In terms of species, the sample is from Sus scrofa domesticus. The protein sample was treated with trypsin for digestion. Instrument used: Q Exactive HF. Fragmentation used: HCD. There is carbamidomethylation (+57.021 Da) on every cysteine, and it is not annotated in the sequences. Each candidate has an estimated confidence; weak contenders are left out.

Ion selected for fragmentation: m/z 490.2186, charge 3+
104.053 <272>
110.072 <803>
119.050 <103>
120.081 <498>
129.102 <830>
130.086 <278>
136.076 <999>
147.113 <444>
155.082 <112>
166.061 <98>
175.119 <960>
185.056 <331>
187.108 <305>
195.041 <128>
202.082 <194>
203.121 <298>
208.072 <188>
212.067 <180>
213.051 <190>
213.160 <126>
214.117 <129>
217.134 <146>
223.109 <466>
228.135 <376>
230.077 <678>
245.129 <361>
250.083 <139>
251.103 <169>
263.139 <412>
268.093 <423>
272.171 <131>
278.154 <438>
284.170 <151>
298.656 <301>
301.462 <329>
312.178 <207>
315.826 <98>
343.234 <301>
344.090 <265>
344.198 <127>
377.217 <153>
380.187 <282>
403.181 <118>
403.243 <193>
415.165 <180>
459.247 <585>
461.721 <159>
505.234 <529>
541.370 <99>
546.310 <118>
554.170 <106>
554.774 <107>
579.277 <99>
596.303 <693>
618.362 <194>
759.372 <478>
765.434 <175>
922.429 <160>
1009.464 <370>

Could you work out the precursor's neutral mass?
Take the m/z, subtract 1.00728, multiply what remains by 3, and you get 1467.634 Da.

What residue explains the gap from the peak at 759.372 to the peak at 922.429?
The difference is 163.057, which corresponds to tyrosine (Y), residue mass 163.063.

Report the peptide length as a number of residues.
11 residues.

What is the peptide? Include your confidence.
DNMVSYYHFHR
Estimated confidence: 99%
Alternatives: none close

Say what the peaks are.
104.053	immonium M
110.072	immonium H
120.081	immonium F
136.076	immonium Y
175.119	y1
187.108	internal VS
202.082	a2
212.067	b2-H2O
213.051	b2-NH3
223.109	internal SY-CO
230.077	b2
251.103	internal SY
298.656	y4++
312.178	y2
344.090	b3-NH3
380.187	y5++
459.247	y3
461.721	y6++
505.234	y7++
554.774	y8++
579.277	y4-NH3
596.303	y4
759.372	y5
922.429	y6
1009.464	y7

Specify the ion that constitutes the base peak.
The peak at m/z 136.076 belongs to immonium Y, i.e. the immonium ion of tyrosine.

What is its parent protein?
Sulfotransferase (LOC100623441, A0A8D1PZR9), residues 141 to 151; the same sequence is also encoded elsewhere (other genes: 3).

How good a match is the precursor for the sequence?
Theoretical m/z 490.2191; mass error -1.0 ppm.

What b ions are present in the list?
b2.